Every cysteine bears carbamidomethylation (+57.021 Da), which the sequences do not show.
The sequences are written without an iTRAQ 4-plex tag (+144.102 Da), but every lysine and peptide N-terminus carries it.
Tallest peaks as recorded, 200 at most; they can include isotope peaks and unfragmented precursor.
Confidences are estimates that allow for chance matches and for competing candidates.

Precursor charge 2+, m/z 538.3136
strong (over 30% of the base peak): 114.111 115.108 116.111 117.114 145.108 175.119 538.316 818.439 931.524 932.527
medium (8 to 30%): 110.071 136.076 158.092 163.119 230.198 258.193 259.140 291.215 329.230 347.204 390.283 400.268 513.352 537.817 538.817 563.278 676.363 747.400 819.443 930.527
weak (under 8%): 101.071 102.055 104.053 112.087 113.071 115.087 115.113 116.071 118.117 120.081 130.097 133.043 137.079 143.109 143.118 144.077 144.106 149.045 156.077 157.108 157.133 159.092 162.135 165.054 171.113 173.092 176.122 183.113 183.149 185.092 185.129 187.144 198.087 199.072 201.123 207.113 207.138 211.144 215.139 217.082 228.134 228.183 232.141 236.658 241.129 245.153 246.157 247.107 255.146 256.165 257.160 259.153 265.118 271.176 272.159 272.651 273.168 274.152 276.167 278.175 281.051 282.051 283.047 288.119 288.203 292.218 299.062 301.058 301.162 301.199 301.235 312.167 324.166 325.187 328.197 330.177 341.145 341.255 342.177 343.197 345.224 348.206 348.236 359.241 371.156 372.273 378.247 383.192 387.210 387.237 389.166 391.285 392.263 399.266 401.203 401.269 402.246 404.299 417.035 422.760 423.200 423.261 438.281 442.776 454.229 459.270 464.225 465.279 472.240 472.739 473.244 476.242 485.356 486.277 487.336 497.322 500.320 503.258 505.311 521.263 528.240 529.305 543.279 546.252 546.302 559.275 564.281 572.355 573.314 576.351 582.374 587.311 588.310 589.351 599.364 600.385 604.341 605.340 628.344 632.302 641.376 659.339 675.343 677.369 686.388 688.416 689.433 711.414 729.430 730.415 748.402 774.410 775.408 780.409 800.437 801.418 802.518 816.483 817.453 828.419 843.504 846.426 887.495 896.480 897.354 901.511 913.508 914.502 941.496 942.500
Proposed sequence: LAAISEATR (high)
Modified residues: only the fixed ones; Precursor error: -2.7 ppm; Bond coverage: 8 of 8; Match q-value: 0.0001; From protein: Plectin (Plec, Q9QXS1); Location: 1984-1992; Organism: Mus musculus; Stretches of unproven order: none
Matched peaks:
reporter	117.114
reporter	116.111
y8	818.439
reporter	115.108
reporter	114.111
precursor²⁺	538.316
y1	175.119
tag ion	145.108
b3	400.268
y7	747.400
y5	563.278
y6	676.363
precursor²⁺ 13C	538.817
y8 13C	819.443
b1	258.193
y3	347.204
y1-NH3	158.092
a1	230.198
b4	513.352
b2	329.230
y2-NH3	259.140
int. AAI	256.165
b5-H2O	582.374
y7 13C	748.402
b6	729.430
y3-NH3	330.177
a3	372.273
y2	276.167
b5	600.385
immonium R-NH3	112.087
y5-NH3	546.252
reporter	115.113
b6-H2O	711.414
y5 13C	564.281
y4	476.242
y6 13C	677.369
int. SE	217.082
a4	485.356
b3 13C	401.269
int. SEA	288.119
precursor-H2O²⁺	529.305
int. AI	185.129
immonium E	102.055
y8-NH3	801.418
y1-H2O	157.108
int. IS	201.123
int. AI-CO	157.133
y1 13C	176.122
int. SEAT	389.166
int. AISE	401.203
b8	901.511
y6-NH3	659.339
y3 13C	348.206
int. AAIS	343.197
reporter 13C	118.117
a2	301.235
int. AT	173.092
int. SE-H2O	199.072
int. IS-H2O	183.113
int. AIS	272.159

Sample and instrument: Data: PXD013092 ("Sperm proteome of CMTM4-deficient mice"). Material from Mus musculus was analysed. Conditions of this sample: material: sperm; itraq mix: Cmtm4 knockout and wild type. The protease here was trypsin. Instrument = Q Exactive.